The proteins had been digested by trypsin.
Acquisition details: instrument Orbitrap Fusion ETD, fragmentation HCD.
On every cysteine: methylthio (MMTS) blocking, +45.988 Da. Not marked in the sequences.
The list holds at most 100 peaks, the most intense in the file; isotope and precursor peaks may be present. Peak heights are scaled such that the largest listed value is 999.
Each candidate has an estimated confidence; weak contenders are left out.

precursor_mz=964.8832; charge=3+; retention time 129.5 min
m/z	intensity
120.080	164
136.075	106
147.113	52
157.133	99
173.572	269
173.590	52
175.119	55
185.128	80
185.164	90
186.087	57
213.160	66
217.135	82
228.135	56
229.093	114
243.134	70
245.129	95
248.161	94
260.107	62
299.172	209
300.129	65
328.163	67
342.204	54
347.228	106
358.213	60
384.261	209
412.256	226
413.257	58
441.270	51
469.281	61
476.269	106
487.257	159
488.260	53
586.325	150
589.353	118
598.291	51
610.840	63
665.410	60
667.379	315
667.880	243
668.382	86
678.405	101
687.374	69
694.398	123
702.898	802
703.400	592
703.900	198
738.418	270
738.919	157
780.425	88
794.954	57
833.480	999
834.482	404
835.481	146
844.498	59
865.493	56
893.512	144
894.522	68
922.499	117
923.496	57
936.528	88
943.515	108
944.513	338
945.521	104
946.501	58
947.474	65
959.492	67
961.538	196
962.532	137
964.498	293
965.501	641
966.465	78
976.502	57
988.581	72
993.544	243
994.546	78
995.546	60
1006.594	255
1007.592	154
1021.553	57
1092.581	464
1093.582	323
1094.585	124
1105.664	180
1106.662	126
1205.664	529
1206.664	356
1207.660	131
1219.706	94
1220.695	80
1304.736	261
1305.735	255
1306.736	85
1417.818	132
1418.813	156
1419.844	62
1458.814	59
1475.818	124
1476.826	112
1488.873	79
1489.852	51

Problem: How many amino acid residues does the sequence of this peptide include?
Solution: A total of 28 residues.

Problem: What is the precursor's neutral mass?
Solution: (m/z − 1.00728) × 3 = 2891.628 Da.

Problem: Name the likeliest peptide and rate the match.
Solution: ALGGIGPVDLLVNNAALVIMQPFLEVTK
Est. probability: 99%
Competing matches: n/a

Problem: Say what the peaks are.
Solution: 147.11 -> y1 | 248.16 -> y2 | 347.23 -> y3 | 476.27 -> y4 | 589.35 -> y5 | 833.48 -> y7 | 961.54 -> y8 | 1092.58 -> y9 | 1205.66 -> y10 | 1304.74 -> y11 | 1417.82 -> y12 | 1488.87 -> y13 | 185.13 -> b2 | 299.17 -> b4 | 412.26 -> b5 | 469.28 -> b6 | 780.43 -> b9 | 893.51 -> b10 | 1006.59 -> b11 | 1105.66 -> b12 | 1219.71 -> b13 | 1475.82 -> b16 | 943.52 -> y8-H2O | 944.51 -> y8-NH3 | 988.58 -> b11-H2O | 1458.81 -> b16-NH3 | 157.13 -> a2 | 384.26 -> a5 | 185.16 -> int LV-CO | 186.09 -> int NA | 213.16 -> int LV | 217.14 -> int PF-CO | 228.14 -> int LGG | 229.09 -> int NN | 243.13 -> int LE | 245.13 -> int PF | 260.11 -> int MQ | 300.13 -> int NNA | 328.16 -> int VNN | 342.20 -> int DLL | 358.21 -> int PFL | 441.27 -> int VDLL | 487.26 -> int PFLE | 586.33 -> int PFLEV | 687.37 -> int PFLEVT | 120.08 -> immonium F | 413.26 -> b5 isotope | 488.26 -> int PFLE isotope | 834.48 -> y7 isotope | 835.48 -> y7 2nd isotope | 894.52 -> b10 isotope | 945.52 -> y8-NH3 isotope | 1007.59 -> b11 isotope | 1093.58 -> y9 isotope | 1094.59 -> y9 2nd isotope | 1106.66 -> b12 isotope | 1206.66 -> y10 isotope | 1207.66 -> y10 2nd isotope | 1305.74 -> y11 isotope | 1306.74 -> y11 2nd isotope | 1418.81 -> y12 isotope | 1476.83 -> b16 isotope